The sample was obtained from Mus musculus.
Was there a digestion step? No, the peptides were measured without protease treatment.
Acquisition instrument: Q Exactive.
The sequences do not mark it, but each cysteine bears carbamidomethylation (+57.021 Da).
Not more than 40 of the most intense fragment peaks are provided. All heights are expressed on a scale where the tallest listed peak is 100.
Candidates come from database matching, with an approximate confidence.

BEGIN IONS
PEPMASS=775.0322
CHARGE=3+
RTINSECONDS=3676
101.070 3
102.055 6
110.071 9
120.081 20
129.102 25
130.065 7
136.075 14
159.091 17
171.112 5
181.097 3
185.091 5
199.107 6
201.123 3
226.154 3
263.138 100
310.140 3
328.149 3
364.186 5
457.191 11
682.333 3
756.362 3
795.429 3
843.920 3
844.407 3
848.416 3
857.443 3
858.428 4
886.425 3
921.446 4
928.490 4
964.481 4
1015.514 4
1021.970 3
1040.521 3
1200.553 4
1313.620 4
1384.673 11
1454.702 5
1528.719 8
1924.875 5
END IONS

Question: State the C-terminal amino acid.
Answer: Phenylalanine (F).

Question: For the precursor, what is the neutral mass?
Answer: 2322.075 Da, i.e. (m/z − 1.00728) × 3.

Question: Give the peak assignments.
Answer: [(263.138, "y2 +PF"), (364.186, "y3 +T"), (199.107, "b2 +PT"), (328.149, "b3 +E"), (457.191, "b4 +E"), (682.333, "b6 +PK"), (795.429, "b7 +L"), (1040.521, "b10 +GST"), (1200.553, "b11 +C"), (1384.673, "b13 +LA"), (1528.719, "b15 +SG"), (886.425, "b17^2+ +WG"), (181.097, "b2-H2O"), (310.140, "b3-H2O"), (1021.970, "b20-H2O^2+"), (171.112, "a2"), (226.154, "internal PK"), (102.055, "E immonium"), (120.081, "F immonium"), (159.091, "W immonium")]

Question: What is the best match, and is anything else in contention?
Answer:
#1 PTEEPKLGSTCLASGWGSTTPF	almost certain

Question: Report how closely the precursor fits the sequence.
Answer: The error is -3.9 ppm relative to the theoretical m/z of 775.0352.

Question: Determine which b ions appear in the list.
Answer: b2, b3, b4, b6, b7, b10, b11, b13, b15 and b17.

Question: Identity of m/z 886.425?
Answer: The peak at m/z 886.425 comes from b17^2+, that is, the first 17 residues (PTEEPKLGSTCLASGWG), charge 2+.